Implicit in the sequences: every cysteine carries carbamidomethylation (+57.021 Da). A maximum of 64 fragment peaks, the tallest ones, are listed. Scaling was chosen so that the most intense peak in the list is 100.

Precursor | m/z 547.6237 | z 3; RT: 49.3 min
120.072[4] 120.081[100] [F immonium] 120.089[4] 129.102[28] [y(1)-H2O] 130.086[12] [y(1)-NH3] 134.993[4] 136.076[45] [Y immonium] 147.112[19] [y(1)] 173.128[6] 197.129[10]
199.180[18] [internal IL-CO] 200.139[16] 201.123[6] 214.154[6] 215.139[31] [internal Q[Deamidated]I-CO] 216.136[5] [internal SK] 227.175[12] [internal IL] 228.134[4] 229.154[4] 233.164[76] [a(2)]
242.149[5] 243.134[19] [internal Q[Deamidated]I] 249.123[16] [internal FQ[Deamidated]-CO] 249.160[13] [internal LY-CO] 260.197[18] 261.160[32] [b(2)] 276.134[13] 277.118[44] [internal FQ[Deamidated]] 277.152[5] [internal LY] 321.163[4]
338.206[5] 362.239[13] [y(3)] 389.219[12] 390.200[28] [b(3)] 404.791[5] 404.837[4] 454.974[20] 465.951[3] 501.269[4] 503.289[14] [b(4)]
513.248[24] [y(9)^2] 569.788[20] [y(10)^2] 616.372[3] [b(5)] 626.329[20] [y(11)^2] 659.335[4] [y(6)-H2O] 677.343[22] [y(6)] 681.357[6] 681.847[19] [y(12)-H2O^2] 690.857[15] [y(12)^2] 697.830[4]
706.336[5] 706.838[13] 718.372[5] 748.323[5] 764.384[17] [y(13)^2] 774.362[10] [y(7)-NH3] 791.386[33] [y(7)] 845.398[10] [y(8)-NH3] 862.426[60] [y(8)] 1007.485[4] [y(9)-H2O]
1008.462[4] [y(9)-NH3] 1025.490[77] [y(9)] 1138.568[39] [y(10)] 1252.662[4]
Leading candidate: IFQ[Deamidated]ILYANEGESKK
ID confidence: almost certain, 99%
Mods: deamidation on Q3 | Formula: C75H117N17O24 | Mass error: +2.2 ppm | Intensity explained: 82% | Organism: Homo sapiens | Observed mass: 1639.849 Da | Residues whose order the peaks leave open: E9-E11, S12-K13

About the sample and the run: Sample species: Homo sapiens. The enzyme used for digestion was trypsin. Ions fragmented via HCD.